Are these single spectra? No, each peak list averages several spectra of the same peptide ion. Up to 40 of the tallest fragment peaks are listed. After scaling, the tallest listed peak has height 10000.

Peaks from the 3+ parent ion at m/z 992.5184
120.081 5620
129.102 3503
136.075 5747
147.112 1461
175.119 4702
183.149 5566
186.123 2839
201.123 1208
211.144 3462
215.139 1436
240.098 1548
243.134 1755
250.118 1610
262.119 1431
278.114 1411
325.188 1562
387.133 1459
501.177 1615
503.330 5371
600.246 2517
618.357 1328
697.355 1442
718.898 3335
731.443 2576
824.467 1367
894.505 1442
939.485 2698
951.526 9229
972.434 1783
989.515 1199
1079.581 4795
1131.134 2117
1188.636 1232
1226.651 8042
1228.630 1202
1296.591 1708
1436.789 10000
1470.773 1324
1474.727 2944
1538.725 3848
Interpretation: QQMNVDTRPINLEPIFQGYIDSLKR
Probability correct: 0.90
PTMs: none; Elemental formula: C131H211N37O40S; Bond coverage: 9 of 24
Peak labels:
175.119 → y1 +R
503.330 → y4 +SLK
618.357 → y5 +D
731.443 → y6 +I
894.505 → y7 +Y
951.526 → y8 +G
1079.581 → y9 +Q
1226.651 → y10 +F
1436.789 → y12 +PI
718.898 → y12++
240.098 → b2-NH3
697.355 → b12-NH3++
183.149 → int. PI-CO
201.123 → int. SL
211.144 → int. PI
215.139 → int. LE-CO
243.134 → int. LE
325.188 → int. PIN
120.081 → imm(F)
136.075 → imm(Y)

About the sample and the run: The sample analysed here came from Homo sapiens. How were the ions fragmented? By HCD.